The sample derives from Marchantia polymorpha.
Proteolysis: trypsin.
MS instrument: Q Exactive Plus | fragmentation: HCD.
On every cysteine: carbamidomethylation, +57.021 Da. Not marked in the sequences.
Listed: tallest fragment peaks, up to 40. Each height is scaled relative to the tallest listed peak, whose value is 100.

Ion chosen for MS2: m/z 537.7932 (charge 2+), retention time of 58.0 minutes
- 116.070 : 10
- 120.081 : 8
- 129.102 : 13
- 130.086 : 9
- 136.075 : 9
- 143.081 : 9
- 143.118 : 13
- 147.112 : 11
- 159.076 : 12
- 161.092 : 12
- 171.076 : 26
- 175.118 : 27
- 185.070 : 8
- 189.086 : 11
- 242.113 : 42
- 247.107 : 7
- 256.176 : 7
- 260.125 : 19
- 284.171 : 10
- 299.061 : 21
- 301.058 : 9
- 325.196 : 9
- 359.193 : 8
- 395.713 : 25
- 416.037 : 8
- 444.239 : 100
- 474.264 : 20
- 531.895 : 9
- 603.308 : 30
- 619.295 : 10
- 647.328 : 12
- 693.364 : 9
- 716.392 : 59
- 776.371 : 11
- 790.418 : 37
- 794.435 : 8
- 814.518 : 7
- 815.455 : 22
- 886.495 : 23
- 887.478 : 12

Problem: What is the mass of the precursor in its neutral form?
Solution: The calculation (m/z − 1.00728) × 2 returns 1073.572 Da.

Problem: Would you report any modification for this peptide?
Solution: Negative.

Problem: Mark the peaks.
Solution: 161.092 -> a2, 171.076 -> b2-H2O, 175.118 -> y1, 189.086 -> b2, 242.113 -> b3-H2O, 260.125 -> b3, 359.193 -> b4, 474.264 -> y4, 603.308 -> y5, 716.392 -> y6, 815.455 -> y7, 886.495 -> y8

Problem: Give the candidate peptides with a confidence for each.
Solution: STAVLEAIDR
Match probability: 0.99